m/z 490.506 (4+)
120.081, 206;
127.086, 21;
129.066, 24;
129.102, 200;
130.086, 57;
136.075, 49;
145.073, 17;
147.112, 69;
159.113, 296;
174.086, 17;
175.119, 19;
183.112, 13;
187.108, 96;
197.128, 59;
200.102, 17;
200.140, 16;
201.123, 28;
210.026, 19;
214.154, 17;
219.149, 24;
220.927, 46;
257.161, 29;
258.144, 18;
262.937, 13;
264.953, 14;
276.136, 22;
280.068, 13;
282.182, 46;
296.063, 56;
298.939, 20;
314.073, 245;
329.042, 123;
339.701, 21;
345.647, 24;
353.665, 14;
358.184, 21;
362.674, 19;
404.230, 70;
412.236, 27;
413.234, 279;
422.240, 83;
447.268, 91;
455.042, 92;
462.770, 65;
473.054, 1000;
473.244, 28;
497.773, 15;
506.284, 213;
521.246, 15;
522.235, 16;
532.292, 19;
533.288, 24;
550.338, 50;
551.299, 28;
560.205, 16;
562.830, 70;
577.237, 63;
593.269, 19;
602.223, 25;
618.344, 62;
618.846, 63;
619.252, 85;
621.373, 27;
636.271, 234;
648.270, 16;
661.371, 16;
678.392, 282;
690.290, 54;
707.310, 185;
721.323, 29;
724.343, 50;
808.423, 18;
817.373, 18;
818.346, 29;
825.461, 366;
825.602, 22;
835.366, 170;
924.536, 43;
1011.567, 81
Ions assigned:
147.112	y1 +K
422.240	y3 +FQ
550.338	y4 +K
621.373	y5 +A
678.392	y6 +G
339.701	y6(2+)
825.461	y7 +F
413.234	y7(2+)
924.536	y8 +V
462.770	y8(2+)
1011.567	y9 +S
506.284	y9(2+)
562.830	y10(2+) +I
358.184	b3 +NSR
521.246	b4 +Y
636.271	b5 +D
707.310	b6 +A
835.366	b7 +Q
129.102	y1-H2O
130.086	y1-NH3
257.161	y2-H2O
258.144	y2-NH3
404.230	y3-H2O
661.371	y6-NH3
808.423	y7-NH3
497.773	y9-NH3(2+)
618.344	y11-NH3(2+)
619.252	b5-NH3
690.290	b6-NH3
345.647	b6-NH3(2+)
818.346	b7-NH3
174.086	a2
129.066	int. GA
159.113	int. SV-CO
183.112	int. IS-H2O
187.108	int. SV
200.102	int. AQ
200.140	int. AK
201.123	int. IS
276.136	int. FQ
120.081	immonium F
136.075	immonium Y
618.846	y11-NH3(2+) M+1
Best candidate: NSRYDAQISVFGAKFQK - high
Elemental formula: C88H135N25O26
Calculated mass: 1958.0010 Da
Cleavages seen: 13 of 16
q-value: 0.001
Residues the ladder does not order: N1-R3, F15-Q16

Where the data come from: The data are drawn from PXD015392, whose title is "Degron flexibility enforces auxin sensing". Organism: Arabidopsis thaliana. Protein digestion was performed with trypsin. Recorded on Q Exactive Plus.